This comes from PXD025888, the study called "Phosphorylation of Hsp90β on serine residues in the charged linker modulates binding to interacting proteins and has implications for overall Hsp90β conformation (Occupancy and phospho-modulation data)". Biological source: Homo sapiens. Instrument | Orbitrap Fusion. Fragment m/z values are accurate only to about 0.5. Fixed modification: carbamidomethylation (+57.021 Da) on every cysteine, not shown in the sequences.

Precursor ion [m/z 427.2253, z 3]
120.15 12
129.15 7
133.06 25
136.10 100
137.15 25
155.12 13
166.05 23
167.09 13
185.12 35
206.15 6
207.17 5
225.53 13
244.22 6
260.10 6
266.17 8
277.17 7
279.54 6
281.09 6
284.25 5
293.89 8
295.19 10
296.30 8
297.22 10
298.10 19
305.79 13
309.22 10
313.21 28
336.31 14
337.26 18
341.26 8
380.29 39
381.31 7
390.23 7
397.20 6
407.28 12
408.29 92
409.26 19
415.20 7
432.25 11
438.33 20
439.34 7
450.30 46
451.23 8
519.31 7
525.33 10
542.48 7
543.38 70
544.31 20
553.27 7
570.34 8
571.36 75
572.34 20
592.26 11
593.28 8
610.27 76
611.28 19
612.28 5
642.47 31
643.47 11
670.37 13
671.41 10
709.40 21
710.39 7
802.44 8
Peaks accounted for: 185.12 = y1 +R[+10.0083]; 313.21 = y2 +Q; 450.30 = y3 +H; 610.27 = y4 +C; 305.79 = y4^2; 709.40 = y5 +V; 337.26 = b3 +R[+10.0083]GL; 408.29 = b4 +A; 571.36 = b5 +Y; 670.37 = b6 +V; 295.19 = y2-H2O; 432.25 = y3-H2O; 592.26 = y4-H2O; 206.15 = b2-H2O; 390.23 = b4-H2O; 277.17 = b5-H2O^2; 309.22 = a3; 380.29 = a4; 136.10 = immonium Y; 409.26 = b4 iso1; 451.23 = y3 iso1; 572.34 = b5 iso1; 611.28 = y4 iso1; 710.39 = y5 iso1
Suggested sequence: R[+10.0083]GLAYVCHQR[+10.0083]
Certainty: very strong
Close rivals: -
PTMs: a heavy SILAC label on R1 and a heavy SILAC label on R10 | Share of listed intensity explained: 58% | Protein match: Glutamine--tRNA ligase (QARS1, P47897) | Protein positions: 352-361 | Measured neutral mass: 1278.654 Da